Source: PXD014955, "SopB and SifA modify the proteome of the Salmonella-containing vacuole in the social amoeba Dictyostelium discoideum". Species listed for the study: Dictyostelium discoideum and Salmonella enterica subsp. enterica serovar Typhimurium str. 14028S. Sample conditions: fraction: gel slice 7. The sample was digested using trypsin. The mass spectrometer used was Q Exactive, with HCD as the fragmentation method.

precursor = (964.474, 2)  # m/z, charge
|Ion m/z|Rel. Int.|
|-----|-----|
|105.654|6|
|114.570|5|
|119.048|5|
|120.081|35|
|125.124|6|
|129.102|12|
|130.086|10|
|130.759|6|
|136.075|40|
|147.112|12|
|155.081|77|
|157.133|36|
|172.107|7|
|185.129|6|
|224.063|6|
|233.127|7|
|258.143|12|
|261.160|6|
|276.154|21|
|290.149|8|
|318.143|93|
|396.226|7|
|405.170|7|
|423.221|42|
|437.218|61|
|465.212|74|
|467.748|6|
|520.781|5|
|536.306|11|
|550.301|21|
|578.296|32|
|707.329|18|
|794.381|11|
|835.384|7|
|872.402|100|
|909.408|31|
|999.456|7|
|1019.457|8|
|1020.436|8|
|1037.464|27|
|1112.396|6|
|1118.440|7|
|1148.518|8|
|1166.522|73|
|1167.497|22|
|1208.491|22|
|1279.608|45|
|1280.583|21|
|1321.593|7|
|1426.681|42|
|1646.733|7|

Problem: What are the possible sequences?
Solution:
- AIPGYFIEQDEEIFEK (prob. 99%)

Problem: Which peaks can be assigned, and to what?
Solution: Imm-F 120.08; y1-H2O 129.10; y1-NH3 130.09; Imm-Y 136.08; y1 147.11; PG internal 155.08; a2 157.13; b2 185.13; y2-H2O 258.14; FI internal 261.16; y2 276.15; PGY internal 318.14; y3 423.22; PGYF internal 465.21; y4 536.31; PGYFI internal 578.30; y6 794.38; y14^2+ 872.40; y7 909.41; y8-H2O 1019.46; y8-NH3 1020.44; y8 1037.46; y9-H2O 1148.52; y9 1166.52; y10 1279.61; y11 1426.68; y13 1646.73

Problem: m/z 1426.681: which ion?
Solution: At m/z 1426.681: y11, corresponding to the last 11 residues (FIEQDEEIFEK), charge 1+.

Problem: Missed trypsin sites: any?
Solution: There are none.

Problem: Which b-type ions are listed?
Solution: b2.